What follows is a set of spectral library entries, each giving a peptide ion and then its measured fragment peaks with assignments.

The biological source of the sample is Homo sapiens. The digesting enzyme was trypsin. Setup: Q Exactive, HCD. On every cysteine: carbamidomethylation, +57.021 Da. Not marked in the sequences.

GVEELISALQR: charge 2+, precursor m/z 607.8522
84.045: 0.08 imm E-H2O
84.082: 0.06
86.097: 1.00 imm L/I
101.072: 0.07 imm Q
102.056: 0.10 imm E
104.054: 0.15
110.072: 0.06
120.082: 0.29
129.103: 0.22 a2+
136.077: 0.10
147.116: 0.10
157.099: 0.12 b2+
159.093: 0.09
169.136: 0.13
175.121: 0.09 y1+
186.090: 0.07
197.130: 0.06
201.126: 0.06 int. IS
217.139: 0.13
259.095: 0.08 int. EE
299.174: 0.13
393.242: 0.08
537.315: 0.06
569.328: 0.06
574.339: 0.28 y5+
589.359: 0.07
592.349: 0.06
598.846: 0.13 p-H2O++
599.326: 0.12 p-NH3++
687.417: 0.21 y6+
723.415: 0.11
785.486: 0.34
800.513: 0.12 y7+
870.483: 0.07
900.428: 0.09
929.540: 0.07 y8+
1001.524: 0.06
1005.442: 0.07
1058.582: 0.07 y9+
1118.553: 0.07
Confidence: secure